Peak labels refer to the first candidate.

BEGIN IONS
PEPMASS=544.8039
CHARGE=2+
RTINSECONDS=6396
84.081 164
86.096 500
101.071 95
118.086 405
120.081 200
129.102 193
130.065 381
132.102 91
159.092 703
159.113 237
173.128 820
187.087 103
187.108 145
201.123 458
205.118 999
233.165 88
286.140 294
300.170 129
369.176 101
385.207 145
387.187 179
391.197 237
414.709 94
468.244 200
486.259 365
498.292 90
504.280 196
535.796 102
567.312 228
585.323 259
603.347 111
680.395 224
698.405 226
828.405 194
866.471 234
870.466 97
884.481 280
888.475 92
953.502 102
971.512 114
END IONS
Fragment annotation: 86.096 Imm-L/I, 118.086 y1, 159.092 Imm-W, 173.128 a2, 187.108 y2-H2O, 201.123 b2, 205.118 y2, 286.140 VAD internal, 300.170 LW internal, 369.176 b4-H2O, 385.207 VADV internal, 387.187 b4, 391.197 y3, 468.244 b5-H2O, 486.259 b5, 504.280 y4, 535.796 precursor-H2O++, 567.312 b6-H2O, 585.323 b6, 603.347 y5, 680.395 b7-H2O, 698.405 b7, 866.471 b8-H2O, 870.466 y8-H2O, 884.481 b8, 888.475 y8, 953.502 b9-H2O, 971.512 b9
Proposed sequence: TVADVVLWSV, 0.99
Calculated monoisotopic mass: 1087.5914 Da; Share of listed intensity explained: 80%; Backbone bonds with an ion: 7 of 9; Protein: Aminoacyl tRNA synthase complex-interacting multifunctional protein 2 (AIMP2, Q13155); Precursor neutral mass: 1087.593 Da; Order not fixed by the main ion series: T1-V2, A3-D4

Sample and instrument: Organism(s): Homo sapiens. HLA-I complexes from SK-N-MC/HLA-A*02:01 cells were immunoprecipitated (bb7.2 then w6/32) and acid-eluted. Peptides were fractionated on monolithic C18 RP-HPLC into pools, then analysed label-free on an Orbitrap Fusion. Conditions of this sample: run type: fraction series; strain: SK-N-MC expressing HLA-A*02:01; material: cells; health: Ewing sarcoma; treatment: interferon gamma; dose: 100 IU/mL; time: 24 h; extract: HLA class I peptides (bb7.2 immunoprecipitation); fraction: 5. Sample preparation did not include digestion with a protease. Mass spectrometer: Orbitrap Fusion. Fragmentation method: HCD.